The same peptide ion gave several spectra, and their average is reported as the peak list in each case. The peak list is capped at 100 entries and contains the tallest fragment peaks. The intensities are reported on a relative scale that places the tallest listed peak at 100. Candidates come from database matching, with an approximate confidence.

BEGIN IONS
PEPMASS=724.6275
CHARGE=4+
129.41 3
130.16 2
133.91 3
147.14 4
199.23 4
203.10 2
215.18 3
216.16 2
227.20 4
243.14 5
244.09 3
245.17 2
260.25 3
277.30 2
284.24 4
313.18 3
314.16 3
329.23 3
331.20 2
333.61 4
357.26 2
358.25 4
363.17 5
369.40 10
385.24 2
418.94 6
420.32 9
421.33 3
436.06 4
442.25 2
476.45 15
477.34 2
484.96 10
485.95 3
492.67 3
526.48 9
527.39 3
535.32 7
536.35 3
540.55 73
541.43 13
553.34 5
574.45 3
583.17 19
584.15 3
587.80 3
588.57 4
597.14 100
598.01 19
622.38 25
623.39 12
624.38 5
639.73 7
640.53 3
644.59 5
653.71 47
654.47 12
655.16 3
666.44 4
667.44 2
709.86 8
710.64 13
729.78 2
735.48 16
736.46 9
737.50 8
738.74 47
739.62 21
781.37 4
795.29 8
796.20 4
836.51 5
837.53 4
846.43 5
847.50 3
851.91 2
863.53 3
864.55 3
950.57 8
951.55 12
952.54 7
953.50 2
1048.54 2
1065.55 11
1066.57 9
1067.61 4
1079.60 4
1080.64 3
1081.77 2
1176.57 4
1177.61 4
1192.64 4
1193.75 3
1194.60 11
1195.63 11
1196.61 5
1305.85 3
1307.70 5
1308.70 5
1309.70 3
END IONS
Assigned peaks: y1 +K (147.14), y2 +L (260.25), y3 +C[Carbamidomethyl] (420.32), y5 +SD (622.38), y6 +I (735.48), y7 +Q (863.53), y8 +S (950.57), y9 +D (1065.55), y10 +E (1194.60), y11 +L (1307.70), b3 +RGD (329.23), b5 +SH (553.34), b6 +L (666.44), b7++ +A (369.40), b8 +V (836.51), b9 +D (951.55), b9++ (476.45), b10 +Q (1079.60), b10++ (540.55), b11 +L (1192.64), b11++ (597.14), b12 +L (1305.85), b12++ (653.71), b13++ +L (709.86), b14++ +G (738.74), y1-NH3 (130.16), y9-NH3 (1048.54), y10-H2O (1176.57), y10-NH3 (1177.61), y3 isotope (421.33), y5 isotope (623.39), y6 isotope (736.46), b9 isotope (952.54), y9 isotope (1066.57), b10 isotope (1080.64), b11 isotope (1193.75), y11 isotope (1308.70)
Rank 1: RGDSHLAVDQLLLGLLEDSQISDC[Carbamidomethyl]LK
Match probability: 99%
Bonds covered: 21 of 25 | Residues the ladder does not order: R1-D3, S4-H5, S22-D23

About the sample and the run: The sample under study is from Zea mays. Frag. method: HCD. The fragment scans are low resolution (about ±0.5 m/z).